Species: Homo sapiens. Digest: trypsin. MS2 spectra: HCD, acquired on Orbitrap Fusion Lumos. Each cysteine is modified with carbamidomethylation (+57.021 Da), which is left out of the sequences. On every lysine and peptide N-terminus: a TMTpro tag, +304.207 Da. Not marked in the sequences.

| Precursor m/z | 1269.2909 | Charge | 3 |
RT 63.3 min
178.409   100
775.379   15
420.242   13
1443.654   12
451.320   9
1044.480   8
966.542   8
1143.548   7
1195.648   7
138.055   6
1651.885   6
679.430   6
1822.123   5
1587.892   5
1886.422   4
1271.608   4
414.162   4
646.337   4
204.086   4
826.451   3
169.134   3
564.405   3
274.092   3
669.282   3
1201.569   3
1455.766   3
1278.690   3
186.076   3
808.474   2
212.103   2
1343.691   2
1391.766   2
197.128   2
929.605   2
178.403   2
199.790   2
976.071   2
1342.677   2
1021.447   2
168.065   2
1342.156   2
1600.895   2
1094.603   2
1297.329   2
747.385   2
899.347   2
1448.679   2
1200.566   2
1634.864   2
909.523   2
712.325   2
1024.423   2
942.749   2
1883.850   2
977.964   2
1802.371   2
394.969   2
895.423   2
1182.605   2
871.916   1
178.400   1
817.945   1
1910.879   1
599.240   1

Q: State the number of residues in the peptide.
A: It has 31 residues.

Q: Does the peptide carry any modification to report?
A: Yes. To report: oxidation on M23.

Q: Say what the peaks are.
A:
ion	m/z
y1 +K	451.320
y2 +L	564.405
y3 +D	679.430
y4 +E	808.474
y5 +T	909.523
y6 +G	966.542
y7 +Q	1094.603
y8 +T	1195.648
y9 +M(ox)	1342.677
y10 +L	1455.766
y12 +PV	1651.885
y12++	826.451
b1 +D	420.242
b3 +PE	646.337
b4 +E	775.379
b7 +PGD	1044.480
b8 +V	1143.548
b9 +G	1200.566
b10 +A	1271.608
b12 +GD	1443.654
y9-CH4SO	1278.690
y10-CH4SO	1391.766
y12-CH4SO	1587.892
y12-NH3	1634.864
a4	747.385
internal-DPNS	414.162
internal-PNSDQG	599.240
y9 iso1	1343.691

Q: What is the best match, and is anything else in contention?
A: DPEEPGDVGAGDPNSDQGLPVLM(ox)TQGTEDLK 99%

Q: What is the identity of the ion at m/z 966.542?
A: Peak at m/z 966.542, assigned y6: the last 6 residues (GTEDLK), charge 1+.

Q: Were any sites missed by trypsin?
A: There are none.

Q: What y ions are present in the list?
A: y1, y2, y3, y4, y5, y6, y7, y8, y9, y10 and y12.